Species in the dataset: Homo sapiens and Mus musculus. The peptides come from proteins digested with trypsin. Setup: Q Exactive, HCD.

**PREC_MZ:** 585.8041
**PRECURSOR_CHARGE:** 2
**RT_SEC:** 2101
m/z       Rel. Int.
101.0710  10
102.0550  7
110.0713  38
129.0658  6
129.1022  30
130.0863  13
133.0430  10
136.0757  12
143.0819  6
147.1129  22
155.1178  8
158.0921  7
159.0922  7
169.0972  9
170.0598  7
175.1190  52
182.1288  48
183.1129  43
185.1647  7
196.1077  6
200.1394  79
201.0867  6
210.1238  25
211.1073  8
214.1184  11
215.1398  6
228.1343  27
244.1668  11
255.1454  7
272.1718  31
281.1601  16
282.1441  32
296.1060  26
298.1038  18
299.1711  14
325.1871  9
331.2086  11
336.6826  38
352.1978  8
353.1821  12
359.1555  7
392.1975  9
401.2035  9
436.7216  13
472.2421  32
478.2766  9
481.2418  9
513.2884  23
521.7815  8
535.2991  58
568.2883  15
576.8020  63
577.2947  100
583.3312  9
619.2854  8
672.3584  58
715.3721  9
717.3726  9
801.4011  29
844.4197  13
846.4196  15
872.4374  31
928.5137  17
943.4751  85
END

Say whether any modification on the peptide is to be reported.
No modification to report.

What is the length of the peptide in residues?
A total of 11 residues.

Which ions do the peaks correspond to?
y_1 (175.1190), y_3 (331.2086), y_4 (478.2766), y_5 (535.2991), y_6 (672.3584), y_6^2 (336.6826), y_7 (801.4011), y_7^2 (401.2035), y_8 (872.4374), y_8^2 (436.7216), y_9 (943.4751), y_9^2 (472.2421), b_2 (228.1343), b_3 (299.1711), y_1-NH3 (158.0921), y_7-H2O^2 (392.1975), b_2-H2O (210.1238), b_2-NH3 (211.1073), b_3-H2O (281.1601), b_3-NH3 (282.1441), b_4-H2O (352.1978), b_4-NH3 (353.1821), b_5-H2O (481.2418), b_6-NH3 (619.2854), a_1 (101.0710), a_2 (200.1394), precursor-H2O^2 (576.8020), precursor-NH3^2 (577.2947), internal-AA (143.0819), internal-AE (201.0867), Imm-E (102.0550), Imm-H (110.0713)

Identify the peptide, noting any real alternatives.
QVAAEHGFGVR
Confidence in the match: 99%